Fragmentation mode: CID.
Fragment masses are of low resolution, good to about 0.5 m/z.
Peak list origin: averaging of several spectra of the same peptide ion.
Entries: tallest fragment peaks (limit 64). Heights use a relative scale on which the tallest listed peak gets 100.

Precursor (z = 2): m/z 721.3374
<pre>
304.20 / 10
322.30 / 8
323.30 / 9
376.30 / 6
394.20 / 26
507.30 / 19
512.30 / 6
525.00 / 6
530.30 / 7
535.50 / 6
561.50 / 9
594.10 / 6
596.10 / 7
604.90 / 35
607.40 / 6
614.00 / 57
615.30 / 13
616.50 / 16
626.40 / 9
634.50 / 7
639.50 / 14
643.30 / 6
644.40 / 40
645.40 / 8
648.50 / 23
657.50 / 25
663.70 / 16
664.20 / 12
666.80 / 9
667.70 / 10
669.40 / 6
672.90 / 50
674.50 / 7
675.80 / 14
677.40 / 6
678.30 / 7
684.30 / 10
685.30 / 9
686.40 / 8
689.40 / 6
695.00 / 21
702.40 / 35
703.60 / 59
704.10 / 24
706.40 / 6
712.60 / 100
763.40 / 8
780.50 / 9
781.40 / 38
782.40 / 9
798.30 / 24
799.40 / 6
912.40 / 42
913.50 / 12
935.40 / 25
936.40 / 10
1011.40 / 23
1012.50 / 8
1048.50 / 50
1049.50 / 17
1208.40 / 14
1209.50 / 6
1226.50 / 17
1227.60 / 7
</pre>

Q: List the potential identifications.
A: SQSQVMHHIC[+57.0215]SK [99%]

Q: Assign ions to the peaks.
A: p-H2O++ = 712.60, y10++ = 614.00, b9 = 1048.50, y7 = 912.40, y5 = 644.40, y6 = 781.40, b10++ or y10-H2O++ = 604.90, y3 = 394.20, b8 = 935.40, b7 = 798.30, y8 = 1011.40, b11++ = 648.50, y4 = 507.30, y10 = 1226.50, b9 M+1 = 1049.50, b10 = 1208.40, y7 M+1 = 913.50, b8 M+1 = 936.40, y6 M+1 = 782.40, y5-H2O = 626.40, y8 M+1 = 1012.50, y5 M+1 = 645.40, y6-H2O = 763.40, y10 M+1 = 1227.60, b5 = 530.30, b7 M+1 = 799.40, b5-H2O = 512.30, b6-H2O = 643.30, y3-H2O = 376.30

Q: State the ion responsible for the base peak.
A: m/z 712.60, ion p-H2O++, the whole peptide after loss of water.

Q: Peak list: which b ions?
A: b5, b7, b8, b9, b10 and b11.

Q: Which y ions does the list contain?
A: y3, y4, y5, y6, y7, y8 and y10.